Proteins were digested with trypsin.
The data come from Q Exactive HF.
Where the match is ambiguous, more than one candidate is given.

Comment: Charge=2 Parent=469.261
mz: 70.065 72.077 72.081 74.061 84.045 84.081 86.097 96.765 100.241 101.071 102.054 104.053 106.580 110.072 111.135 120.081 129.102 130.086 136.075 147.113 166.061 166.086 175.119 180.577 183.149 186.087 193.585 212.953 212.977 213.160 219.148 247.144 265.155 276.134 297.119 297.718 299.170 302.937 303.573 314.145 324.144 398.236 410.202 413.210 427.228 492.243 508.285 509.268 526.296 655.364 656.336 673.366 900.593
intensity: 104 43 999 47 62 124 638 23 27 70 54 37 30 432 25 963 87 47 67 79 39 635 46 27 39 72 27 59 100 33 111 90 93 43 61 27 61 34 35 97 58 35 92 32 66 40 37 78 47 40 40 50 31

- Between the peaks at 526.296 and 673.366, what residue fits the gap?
  The spacing of 147.070 matches phenylalanine (F), whose residue mass is 147.068.

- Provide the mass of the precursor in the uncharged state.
  936.507 Da [(m/z − 1.00728) × 2].

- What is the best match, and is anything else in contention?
  QGQIVFVF, probability 99%

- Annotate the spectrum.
  72.08 (immonium V) | 84.05 (immonium Q-NH3) | 86.10 (immonium L/I) | 101.07 (a1) | 120.08 (immonium F) | 166.09 (y1) | 186.09 (b2) | 213.16 (IV internal) | 247.14 (y2-H2O) | 265.16 (y2) | 297.12 (b3-NH3) | 299.17 (GQI internal) | 314.15 (b3) | 410.20 (b4-NH3) | 427.23 (b4) | 508.29 (b5-H2O) | 509.27 (b5-NH3) | 526.30 (b5) | 655.36 (b6-H2O) | 656.34 (b6-NH3) | 673.37 (b6)